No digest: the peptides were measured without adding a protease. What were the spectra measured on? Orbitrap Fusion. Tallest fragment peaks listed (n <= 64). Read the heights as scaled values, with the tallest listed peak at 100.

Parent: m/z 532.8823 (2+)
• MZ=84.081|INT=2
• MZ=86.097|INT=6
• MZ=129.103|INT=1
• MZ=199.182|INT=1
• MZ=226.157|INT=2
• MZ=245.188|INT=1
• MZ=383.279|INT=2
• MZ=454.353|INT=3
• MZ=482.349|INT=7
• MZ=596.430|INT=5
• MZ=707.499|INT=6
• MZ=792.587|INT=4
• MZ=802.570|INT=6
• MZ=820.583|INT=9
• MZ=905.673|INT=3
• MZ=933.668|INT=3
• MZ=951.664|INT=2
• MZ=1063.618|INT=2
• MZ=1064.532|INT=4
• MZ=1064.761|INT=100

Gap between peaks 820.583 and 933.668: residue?
Subtraction gives 113.085, which matches the residue mass of leucine or isoleucine (L/I) (113.084).

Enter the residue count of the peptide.
Residues: 9.

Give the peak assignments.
[(84.081, "imm K-NH3"), (86.097, "imm L/I"), (245.188, "y2"), (383.279, "b3"), (454.353, "a4"), (482.349, "b4"), (707.499, "b6"), (792.587, "a7"), (802.570, "b7-H2O"), (820.583, "b7"), (905.673, "a8"), (933.668, "b8"), (1064.761, "precursor")]

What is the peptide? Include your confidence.
RLLVPKLLL
Confidence: 98%

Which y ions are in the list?
y2.

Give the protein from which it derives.
Mitochondrial basic amino acids transporter (SLC25A29, Q8N8R3), residues 186 to 194.

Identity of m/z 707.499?
What appears at m/z 707.499 is b6, namely the first 6 residues (RLLVPK), charge 1+.